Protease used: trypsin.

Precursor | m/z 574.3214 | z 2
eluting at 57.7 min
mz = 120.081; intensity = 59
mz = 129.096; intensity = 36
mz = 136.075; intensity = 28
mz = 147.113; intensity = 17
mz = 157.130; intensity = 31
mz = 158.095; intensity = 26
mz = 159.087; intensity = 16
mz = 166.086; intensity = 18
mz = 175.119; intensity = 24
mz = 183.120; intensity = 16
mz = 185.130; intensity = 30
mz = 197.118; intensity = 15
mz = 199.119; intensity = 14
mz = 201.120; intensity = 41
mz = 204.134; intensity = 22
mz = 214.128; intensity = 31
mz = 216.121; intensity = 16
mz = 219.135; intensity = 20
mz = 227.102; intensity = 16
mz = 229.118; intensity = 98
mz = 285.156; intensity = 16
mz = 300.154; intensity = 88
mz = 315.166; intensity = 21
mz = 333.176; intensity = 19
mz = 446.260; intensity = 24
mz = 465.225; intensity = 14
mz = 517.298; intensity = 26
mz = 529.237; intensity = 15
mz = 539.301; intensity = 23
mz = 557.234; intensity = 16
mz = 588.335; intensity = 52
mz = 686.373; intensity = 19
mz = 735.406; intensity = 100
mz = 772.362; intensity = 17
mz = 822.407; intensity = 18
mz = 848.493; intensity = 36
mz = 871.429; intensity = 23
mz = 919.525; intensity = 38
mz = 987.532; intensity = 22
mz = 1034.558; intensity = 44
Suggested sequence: IDALFAALEGK
Est. probability: 0.99
Close rivals: none found
Calculated mass: 1146.6285 Da
Precursor mass error: -0.2 ppm
Intensity explained: 59%
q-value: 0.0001
Measured neutral mass: 1146.628 Da
Stretches of unproven order: none
Assigned peaks:
mz = 120.081; intensity = 59; ion = immonium F
mz = 129.096; intensity = 36; ion = ?
mz = 136.075; intensity = 28; ion = ?
mz = 147.113; intensity = 17; ion = y1
mz = 157.130; intensity = 31; ion = ?
mz = 158.095; intensity = 26; ion = ?
mz = 159.087; intensity = 16; ion = ?
mz = 166.086; intensity = 18; ion = ?
mz = 175.119; intensity = 24; ion = ?
mz = 183.120; intensity = 16; ion = ?
mz = 185.130; intensity = 30; ion = int(AL)
mz = 197.118; intensity = 15; ion = ?
mz = 199.119; intensity = 14; ion = ?
mz = 201.120; intensity = 41; ion = a2
mz = 204.134; intensity = 22; ion = y2
mz = 214.128; intensity = 31; ion = ?
mz = 216.121; intensity = 16; ion = ?
mz = 219.135; intensity = 20; ion = ?
mz = 227.102; intensity = 16; ion = ?
mz = 229.118; intensity = 98; ion = b2
mz = 285.156; intensity = 16; ion = ?
mz = 300.154; intensity = 88; ion = b3
mz = 315.166; intensity = 21; ion = y3-H2O
mz = 333.176; intensity = 19; ion = y3
mz = 446.260; intensity = 24; ion = y4
mz = 465.225; intensity = 14; ion = ?
mz = 517.298; intensity = 26; ion = y5
mz = 529.237; intensity = 15; ion = ?
mz = 539.301; intensity = 23; ion = ?
mz = 557.234; intensity = 16; ion = ?
mz = 588.335; intensity = 52; ion = y6
mz = 686.373; intensity = 19; ion = ?
mz = 735.406; intensity = 100; ion = y7
mz = 772.362; intensity = 17; ion = ?
mz = 822.407; intensity = 18; ion = ?
mz = 848.493; intensity = 36; ion = y8
mz = 871.429; intensity = 23; ion = ?
mz = 919.525; intensity = 38; ion = y9
mz = 987.532; intensity = 22; ion = ?
mz = 1034.558; intensity = 44; ion = y10